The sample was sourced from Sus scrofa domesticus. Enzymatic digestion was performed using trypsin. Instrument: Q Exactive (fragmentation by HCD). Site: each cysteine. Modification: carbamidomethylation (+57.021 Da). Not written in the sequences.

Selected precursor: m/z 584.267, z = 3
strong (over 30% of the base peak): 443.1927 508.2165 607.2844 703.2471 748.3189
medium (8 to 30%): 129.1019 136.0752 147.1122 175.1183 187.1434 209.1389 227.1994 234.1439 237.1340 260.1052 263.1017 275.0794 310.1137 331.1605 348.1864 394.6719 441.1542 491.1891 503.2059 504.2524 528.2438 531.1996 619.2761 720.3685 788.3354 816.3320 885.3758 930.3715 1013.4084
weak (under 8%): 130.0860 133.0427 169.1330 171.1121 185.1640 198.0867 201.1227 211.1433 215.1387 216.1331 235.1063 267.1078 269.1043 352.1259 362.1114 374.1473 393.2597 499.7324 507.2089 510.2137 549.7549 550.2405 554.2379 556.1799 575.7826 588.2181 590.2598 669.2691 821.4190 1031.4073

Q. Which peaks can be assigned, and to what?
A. 129.1019 (y1-H2O); 130.0860 (y1-NH3); 133.0427 (immonium C(cam)); 147.1122 (y1); 187.1434 (internal-TI-CO); 215.1387 (internal-TI); 216.1331 (y2-H2O); 234.1439 (y2); 235.1063 (a2); 260.1052 (internal-VC); 263.1017 (b2); 269.1043 (internal-MH); 275.0794 (internal-CN); 310.1137 (internal-HGD); 331.1605 (y3-NH3); 348.1864 (y3); 352.1259 (b6++); 362.1114 (internal-CNS); 374.1473 (internal-VCN); 441.1542 (internal-DMHG); 491.1891 (y4-NH3); 503.2059 (a4); 507.2089 (b9-H2O++); 508.2165 (y4); 531.1996 (b4); 588.2181 (b5); 590.2598 (y5-NH3); 607.2844 (y5); 703.2471 (b6); 720.3685 (y6); 788.3354 (a7); 816.3320 (b7); 821.4190 (y7); 930.3715 (b8); 1013.4084 (b9-H2O)

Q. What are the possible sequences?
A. FDMHGDINTIVCNSK
Confidence in the match: confident, 99%